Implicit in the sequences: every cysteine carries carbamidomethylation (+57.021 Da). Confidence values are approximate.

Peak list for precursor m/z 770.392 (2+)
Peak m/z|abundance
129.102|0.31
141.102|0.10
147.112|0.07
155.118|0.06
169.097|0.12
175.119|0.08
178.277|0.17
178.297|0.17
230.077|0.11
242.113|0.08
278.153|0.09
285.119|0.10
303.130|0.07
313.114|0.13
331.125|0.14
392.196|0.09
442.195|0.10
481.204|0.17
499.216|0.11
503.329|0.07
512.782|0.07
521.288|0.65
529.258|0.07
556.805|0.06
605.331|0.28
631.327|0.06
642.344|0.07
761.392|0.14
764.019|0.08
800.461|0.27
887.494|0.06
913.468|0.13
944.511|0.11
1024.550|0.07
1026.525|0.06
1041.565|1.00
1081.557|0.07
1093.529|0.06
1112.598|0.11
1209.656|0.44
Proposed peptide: N(deam)GGTPAPGSPAESLRK (near certain, 98%)
Modified residues: deamidation on N1
Elemental formula: C64H106N20O24
Theoretical neutral mass: 1538.7689 Da
Protein match: Tudor domain-containing protein 7 (Tdrd7, Q8K1H1)
Protein's organism: Mus musculus
Residues the ladder does not order: N1-G3, P10-E12, S13-R15
Identified fragments: 129.102 is y1-H2O | 141.102 is internal PA-CO | 147.112 is y1 | 169.097 is internal PA | 230.077 is b3 | 242.113 is internal PGS | 303.130 is a4 | 313.114 is b4-H2O | 331.125 is b4 | 481.204 is b6-H2O | 499.216 is b6 | 503.329 is y4 | 521.288 is y10²⁺ | 556.805 is y11²⁺ | 605.331 is y12²⁺ | 761.392 is precursor-H2O²⁺ | 800.461 is y7 | 887.494 is y8 | 944.511 is y9 | 1041.565 is y10 | 1112.598 is y11 | 1209.656 is y12

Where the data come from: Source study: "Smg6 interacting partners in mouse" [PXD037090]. Taxon: Mus musculus. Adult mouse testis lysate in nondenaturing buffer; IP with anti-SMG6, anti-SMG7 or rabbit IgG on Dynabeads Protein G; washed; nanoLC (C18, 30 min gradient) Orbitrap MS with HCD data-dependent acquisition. Sample conditions: material: chromatoid body from testis; genotype: Smg6 germ-cell conditional knockout (Ngn3-Cre); extract: DDX4 immunoprecipitation (chromatoid body isolation). Digestion protease: trypsin. The fragmentation method was HCD, and the measurements were made on LTQ Orbitrap Elite.